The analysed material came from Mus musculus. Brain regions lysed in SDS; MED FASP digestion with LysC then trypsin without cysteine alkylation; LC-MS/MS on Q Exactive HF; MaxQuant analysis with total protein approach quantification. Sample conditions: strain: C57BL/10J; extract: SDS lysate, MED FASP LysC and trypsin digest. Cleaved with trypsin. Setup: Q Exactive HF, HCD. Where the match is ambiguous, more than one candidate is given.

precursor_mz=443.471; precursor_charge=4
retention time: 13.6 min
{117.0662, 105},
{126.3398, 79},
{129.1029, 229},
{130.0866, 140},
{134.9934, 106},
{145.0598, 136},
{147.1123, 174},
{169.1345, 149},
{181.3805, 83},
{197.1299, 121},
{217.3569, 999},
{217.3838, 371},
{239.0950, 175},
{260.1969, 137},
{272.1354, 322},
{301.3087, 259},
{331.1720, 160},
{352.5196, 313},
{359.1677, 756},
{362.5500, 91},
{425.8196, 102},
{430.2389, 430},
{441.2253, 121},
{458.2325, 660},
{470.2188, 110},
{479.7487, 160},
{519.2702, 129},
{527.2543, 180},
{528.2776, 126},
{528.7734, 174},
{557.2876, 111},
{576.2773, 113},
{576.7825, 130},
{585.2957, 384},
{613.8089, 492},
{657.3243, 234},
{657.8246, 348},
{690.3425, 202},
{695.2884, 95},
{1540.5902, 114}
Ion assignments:
- b3, 359.1677
- b4, 458.2325
- y12²⁺, 613.8089
- a4, 430.2389
- y11²⁺, 585.2957
- y13²⁺ 13C, 657.8246
- b2, 272.1354
- y9³⁺, 352.5196
- y13²⁺, 657.3243
- y1-H2O, 129.1029
- b5-H2O, 527.2543
- y1, 147.1123
- a3, 331.1720
- y8²⁺, 479.7487
- y1-NH3, 130.0866
- y2, 260.1969
- internal SG, 145.0598
- y11-NH3²⁺, 576.7825
- y9-H2O²⁺, 519.2702
- y9²⁺, 528.2776
- internal SG-CO, 117.0662
Candidates, best first:
  RDSVSGGGPCTNRSHLK - 99%
Elemental formula: C70H119N27O25S | Matched intensity: 62% | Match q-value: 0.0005 | From protein: Glutamate receptor ionotropic, NMDA 2B (Grin2b, Q01097) | Protein positions: 1164-1180 | Species: Mus musculus | Observed mass: 1769.855 Da